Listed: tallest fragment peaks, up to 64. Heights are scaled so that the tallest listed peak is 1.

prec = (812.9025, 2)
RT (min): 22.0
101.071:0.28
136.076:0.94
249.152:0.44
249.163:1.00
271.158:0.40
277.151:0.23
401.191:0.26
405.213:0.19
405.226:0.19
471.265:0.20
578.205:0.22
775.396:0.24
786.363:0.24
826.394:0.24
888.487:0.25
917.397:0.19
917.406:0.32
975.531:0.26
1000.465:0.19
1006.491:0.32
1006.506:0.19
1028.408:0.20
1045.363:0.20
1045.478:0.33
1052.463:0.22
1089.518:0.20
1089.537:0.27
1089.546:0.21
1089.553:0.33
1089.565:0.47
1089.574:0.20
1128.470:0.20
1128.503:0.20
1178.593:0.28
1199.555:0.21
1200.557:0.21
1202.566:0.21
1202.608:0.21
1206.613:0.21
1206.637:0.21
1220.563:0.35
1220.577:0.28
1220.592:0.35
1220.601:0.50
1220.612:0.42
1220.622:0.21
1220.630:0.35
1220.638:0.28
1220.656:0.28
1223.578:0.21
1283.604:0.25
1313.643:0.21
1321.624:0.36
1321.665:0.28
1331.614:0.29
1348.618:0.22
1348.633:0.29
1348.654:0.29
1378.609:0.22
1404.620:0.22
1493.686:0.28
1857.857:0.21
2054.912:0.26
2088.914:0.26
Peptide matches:
1. YLQMNSLRAEDTAL | 0.99
Elemental formula: C69H113N19O24S
Monoisotopic mass: 1623.7927 Da
Explained intensity: 38%
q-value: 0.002
Observed mass: 1623.790 Da
Ion assignments:
101.071:0.28 = imm Q
136.076:0.94 = imm Y
249.152:0.44 = ?
249.163:1.00 = a2
271.158:0.40 = ?
277.151:0.23 = b2
401.191:0.26 = y4-H2O
405.213:0.19 = b3
405.226:0.19 = ?
471.265:0.20 = NSLR internal
578.205:0.22 = ?
775.396:0.24 = y7
786.363:0.24 = ?
826.394:0.24 = ?
888.487:0.25 = y8
917.397:0.19 = ?
917.406:0.32 = ?
975.531:0.26 = y9
1000.465:0.19 = ?
1006.491:0.32 = ?
1006.506:0.19 = b8
1028.408:0.20 = ?
1045.363:0.20 = ?
1045.478:0.33 = ?
1052.463:0.22 = ?
1089.518:0.20 = ?
1089.537:0.27 = ?
1089.546:0.21 = ?
1089.553:0.33 = y10
1089.565:0.47 = ?
1089.574:0.20 = ?
1128.470:0.20 = ?
1128.503:0.20 = ?
1178.593:0.28 = a10
1199.555:0.21 = ?
1200.557:0.21 = ?
1202.566:0.21 = y11-H2O
1202.608:0.21 = ?
1206.613:0.21 = b10
1206.637:0.21 = ?
1220.563:0.35 = ?
1220.577:0.28 = ?
1220.592:0.35 = y11
1220.601:0.50 = ?
1220.612:0.42 = ?
1220.622:0.21 = ?
1220.630:0.35 = ?
1220.638:0.28 = ?
1220.656:0.28 = ?
1223.578:0.21 = ?
1283.604:0.25 = ?
1313.643:0.21 = ?
1321.624:0.36 = b11
1321.665:0.28 = ?
1331.614:0.29 = y12-NH3
1348.618:0.22 = ?
1348.633:0.29 = ?
1348.654:0.29 = y12
1378.609:0.22 = ?
1404.620:0.22 = b12-H2O
1493.686:0.28 = b13
1857.857:0.21 = ?
2054.912:0.26 = ?
2088.914:0.26 = ?

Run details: Source species: Homo sapiens. Sample details: run type: fraction series; strain: IHW09093; material: HLA-homozygous B lymphoblastoid cells; medium: RPMI with 15% fetal bovine serum and sodium pyruvate; extract: HLA-DQ-bound peptides (SPVL3 antibody affinity eluate); fraction: RP-HPLC fraction 22. The workflow contained no protease digestion step. The spectra were recorded on TripleTOF 5600.